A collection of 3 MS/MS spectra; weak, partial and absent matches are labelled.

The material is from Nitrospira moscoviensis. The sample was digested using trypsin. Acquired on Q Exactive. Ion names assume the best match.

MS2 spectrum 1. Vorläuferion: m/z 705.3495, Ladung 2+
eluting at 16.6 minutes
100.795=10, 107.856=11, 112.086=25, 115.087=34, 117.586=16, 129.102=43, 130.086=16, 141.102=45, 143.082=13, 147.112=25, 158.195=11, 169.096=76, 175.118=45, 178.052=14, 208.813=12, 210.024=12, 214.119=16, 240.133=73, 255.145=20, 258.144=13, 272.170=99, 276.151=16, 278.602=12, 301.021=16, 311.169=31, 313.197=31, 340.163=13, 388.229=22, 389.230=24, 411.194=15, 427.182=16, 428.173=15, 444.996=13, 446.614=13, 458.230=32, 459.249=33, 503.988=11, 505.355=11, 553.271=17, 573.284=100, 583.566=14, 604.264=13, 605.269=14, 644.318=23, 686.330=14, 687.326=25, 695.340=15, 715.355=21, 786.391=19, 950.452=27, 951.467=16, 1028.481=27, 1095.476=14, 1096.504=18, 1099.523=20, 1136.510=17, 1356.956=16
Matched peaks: a2 115.087, y1-H2O 129.102, y1-NH3 130.086, b2 143.082, y1 147.112, int AAA 214.119, b3 240.133, y2-H2O 258.144, y2 276.151, b4 311.169, int PAAGGG 411.194, y4-H2O 458.230, b8 553.271, y5 573.284, y6 644.318, b10 695.340, y7 715.355, y8 786.391, y12 1028.481, y13 1099.523
ID: AAPAAGGGAAAAPAEEK, 99%
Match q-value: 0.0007

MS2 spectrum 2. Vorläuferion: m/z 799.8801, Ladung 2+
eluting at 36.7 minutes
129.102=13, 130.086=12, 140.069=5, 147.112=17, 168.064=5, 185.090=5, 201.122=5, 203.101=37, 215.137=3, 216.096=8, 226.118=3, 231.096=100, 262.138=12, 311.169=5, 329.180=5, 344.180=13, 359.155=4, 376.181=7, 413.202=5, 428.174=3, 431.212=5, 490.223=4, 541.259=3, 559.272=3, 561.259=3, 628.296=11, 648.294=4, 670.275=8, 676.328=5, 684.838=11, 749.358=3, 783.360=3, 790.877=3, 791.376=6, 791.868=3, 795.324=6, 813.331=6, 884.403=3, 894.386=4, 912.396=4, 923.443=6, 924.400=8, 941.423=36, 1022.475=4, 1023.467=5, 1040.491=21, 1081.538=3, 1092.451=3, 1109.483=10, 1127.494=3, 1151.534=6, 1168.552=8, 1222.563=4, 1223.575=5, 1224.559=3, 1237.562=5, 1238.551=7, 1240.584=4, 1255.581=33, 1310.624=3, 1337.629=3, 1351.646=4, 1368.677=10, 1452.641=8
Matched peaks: none
ID: unassigned

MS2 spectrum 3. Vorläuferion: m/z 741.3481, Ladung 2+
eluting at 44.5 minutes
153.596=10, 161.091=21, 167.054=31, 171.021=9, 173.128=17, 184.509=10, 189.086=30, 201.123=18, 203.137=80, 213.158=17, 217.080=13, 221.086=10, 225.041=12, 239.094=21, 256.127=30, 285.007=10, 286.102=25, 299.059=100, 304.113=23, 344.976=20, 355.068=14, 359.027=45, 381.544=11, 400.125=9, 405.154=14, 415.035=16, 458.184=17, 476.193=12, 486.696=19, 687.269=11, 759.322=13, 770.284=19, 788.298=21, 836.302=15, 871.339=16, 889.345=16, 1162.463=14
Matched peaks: a2 161.091, b2 189.086, y2 203.137, b3-H2O 286.102, b3 304.113, b4 405.154, b5-H2O 458.184, b5 476.193, b8-H2O 687.269, b9-H2O 788.298, b10-H2O 889.345, b13-H2O 1162.463
ID: TSDTAGDGTTTATVLA, 90%
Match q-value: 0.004